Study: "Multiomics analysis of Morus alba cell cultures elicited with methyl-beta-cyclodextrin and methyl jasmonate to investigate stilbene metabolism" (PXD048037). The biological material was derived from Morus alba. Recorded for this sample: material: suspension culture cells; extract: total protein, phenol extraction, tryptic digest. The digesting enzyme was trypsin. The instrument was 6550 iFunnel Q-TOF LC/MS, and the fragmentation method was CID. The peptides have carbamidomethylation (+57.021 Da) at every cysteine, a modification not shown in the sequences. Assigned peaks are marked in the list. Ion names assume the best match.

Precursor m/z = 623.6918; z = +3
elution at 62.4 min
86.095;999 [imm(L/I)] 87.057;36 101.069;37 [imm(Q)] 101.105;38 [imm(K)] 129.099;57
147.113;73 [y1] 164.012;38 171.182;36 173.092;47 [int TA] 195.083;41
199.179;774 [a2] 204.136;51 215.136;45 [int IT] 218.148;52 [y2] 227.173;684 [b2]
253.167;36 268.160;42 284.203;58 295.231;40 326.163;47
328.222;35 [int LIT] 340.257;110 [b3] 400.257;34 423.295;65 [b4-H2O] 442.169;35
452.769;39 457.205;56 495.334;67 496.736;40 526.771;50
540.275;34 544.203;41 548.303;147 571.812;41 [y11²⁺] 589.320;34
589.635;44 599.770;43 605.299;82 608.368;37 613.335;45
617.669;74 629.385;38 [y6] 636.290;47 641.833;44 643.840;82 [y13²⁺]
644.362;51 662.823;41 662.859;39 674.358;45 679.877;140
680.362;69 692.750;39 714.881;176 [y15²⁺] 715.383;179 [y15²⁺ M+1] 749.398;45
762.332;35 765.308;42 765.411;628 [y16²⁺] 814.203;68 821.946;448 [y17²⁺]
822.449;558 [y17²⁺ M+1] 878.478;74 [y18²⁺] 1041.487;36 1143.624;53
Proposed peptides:
1. ILITAASGGVGHYAVQLAK 90%
Calculated monoisotopic mass: 1868.0520 Da
Bond coverage: 9 of 18
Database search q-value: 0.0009
Neutral mass: 1868.054 Da
Cleavage: one end was not made by the enzyme